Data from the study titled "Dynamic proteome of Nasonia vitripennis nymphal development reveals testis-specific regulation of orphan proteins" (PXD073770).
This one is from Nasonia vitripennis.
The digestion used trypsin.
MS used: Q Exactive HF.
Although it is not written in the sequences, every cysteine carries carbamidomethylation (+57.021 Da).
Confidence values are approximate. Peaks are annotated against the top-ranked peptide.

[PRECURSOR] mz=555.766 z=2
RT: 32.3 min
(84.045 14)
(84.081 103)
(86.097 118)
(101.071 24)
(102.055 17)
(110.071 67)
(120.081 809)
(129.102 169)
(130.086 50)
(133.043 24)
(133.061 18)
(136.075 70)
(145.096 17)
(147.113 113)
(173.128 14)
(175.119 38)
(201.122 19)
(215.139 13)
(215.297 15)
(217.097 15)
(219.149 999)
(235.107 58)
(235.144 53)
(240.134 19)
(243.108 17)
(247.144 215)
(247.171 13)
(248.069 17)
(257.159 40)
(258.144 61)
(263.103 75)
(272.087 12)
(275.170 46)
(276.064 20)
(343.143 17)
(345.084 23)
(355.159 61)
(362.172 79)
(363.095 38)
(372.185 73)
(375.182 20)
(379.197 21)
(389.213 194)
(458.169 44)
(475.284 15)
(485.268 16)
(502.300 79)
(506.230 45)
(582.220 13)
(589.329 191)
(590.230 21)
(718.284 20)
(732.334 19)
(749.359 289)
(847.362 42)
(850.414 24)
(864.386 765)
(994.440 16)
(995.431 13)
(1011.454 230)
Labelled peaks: 219.149 is a2, 120.081 is immonium F, 864.386 is y7, 749.359 is y6, 1011.454 is y8, 247.144 is b2, 389.213 is y3, 589.329 is y5, 129.102 is y1-H2O, 86.097 is immonium L/I, 147.113 is y1, 84.081 is immonium K-NH3, 362.172 is b3, 502.300 is y4, 263.103 is int. FD, 372.185 is y3-NH3, 258.144 is y2-NH3, 235.107 is int. FD-CO, 130.086 is y1-NH3, 275.170 is y2, 506.230 is y8++, 847.362 is y7-NH3, 257.159 is y2-H2O, 363.095 is int. DCS, 101.071 is immonium Q, 133.043 is immonium C(cam), 345.084 is int. DCS-H2O, 375.182 is y6++, 276.064 is int. DC, 201.122 is int. SL, 732.334 is y6-NH3, 243.108 is int. NQ, 248.069 is int. CS, 485.268 is y4-NH3, 173.128 is int. SL-CO, 84.045 is immonium Q-NH3
Interpretation: VFDCSLNQK
Assignment confidence: almost certain, 99%
PTMs: only the fixed ones
Elemental formula: C47H75N13O16S
Share of listed intensity explained: 89%
Cleavages seen: 8 of 8
Measured neutral mass: 1109.517 Da
Order not fixed by the main ion series: none